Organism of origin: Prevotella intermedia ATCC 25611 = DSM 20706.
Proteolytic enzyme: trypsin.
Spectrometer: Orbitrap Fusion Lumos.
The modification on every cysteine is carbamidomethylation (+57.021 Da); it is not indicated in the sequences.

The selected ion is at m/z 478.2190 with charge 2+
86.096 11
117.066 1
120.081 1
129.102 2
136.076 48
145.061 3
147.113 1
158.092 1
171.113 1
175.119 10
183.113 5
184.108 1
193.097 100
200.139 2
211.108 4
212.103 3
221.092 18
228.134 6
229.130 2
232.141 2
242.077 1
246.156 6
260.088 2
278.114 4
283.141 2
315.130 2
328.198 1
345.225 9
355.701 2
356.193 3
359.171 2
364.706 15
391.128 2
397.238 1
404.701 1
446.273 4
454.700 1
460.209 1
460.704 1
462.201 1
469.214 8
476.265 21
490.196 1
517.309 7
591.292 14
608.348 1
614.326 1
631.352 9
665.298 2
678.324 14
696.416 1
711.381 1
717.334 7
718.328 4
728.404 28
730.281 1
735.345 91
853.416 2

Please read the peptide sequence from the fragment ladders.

From precursor m/z 478.2190 and charge 2+, the neutral mass comes to 954.423 Da.

y ladder, starting at 19.018 for water plus a proton, read from the C-terminus:
y1 175.119: +156.101 = R
y2 246.156: +71.037 = A
y3 345.225: +99.069 = V
y4 476.265: +131.040 = M
y5 591.292: +115.027 = D
y6 678.324: +87.032 = S
y7 735.345: +57.021 = G
The gap from the last y ion to the whole peptide (MH+) is 220.09, which corresponds to a gap (could be G + Y, in either order)

The b ions, taken from the N-terminus, build up from a proton (1.007):
b2 221.092: +220.085 = a gap (could be G + Y, in either order)
b3 278.114: +57.022 = G

Combined: {220.085}GSDMVAR. These steps give only the mass of each gap.

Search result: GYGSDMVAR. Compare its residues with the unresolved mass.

220.085 = GY (calculated 220.085)
Its calculated mass is 954.423 Da, and the precursor gives 954.423.

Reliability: 99%
Ion assignments: 175.119 (y1+), 246.156 (y2+), 345.225 (y3+), 476.265 (y4+), 591.292 (y5+), 678.324 (y6+), 735.345 (y7+), 221.092 (b2+), 278.114 (b3+), 158.092 (y1-NH3+), 229.130 (y2-NH3+), 328.198 (y3-NH3+), 717.334 (y7-H2O+), 359.171 (y7-H2O++), 193.097 (a2+), 469.214 (p-H2O++), 117.066 (int. GS-CO), 145.061 (int. GS), 171.113 (int. VA), 242.077 (int. GSD-H2O), 260.088 (int. GSD), 391.128 (int. GSDM), 136.076 (imm. Y)
Further peaks fit a co-eluting peptide: LNPNATLGR [z=2] - 228.134 (b2+), 232.141 (y2+), 446.273 (y4+), 517.309 (y5+), 631.352 (y6+), 728.404 (y7+)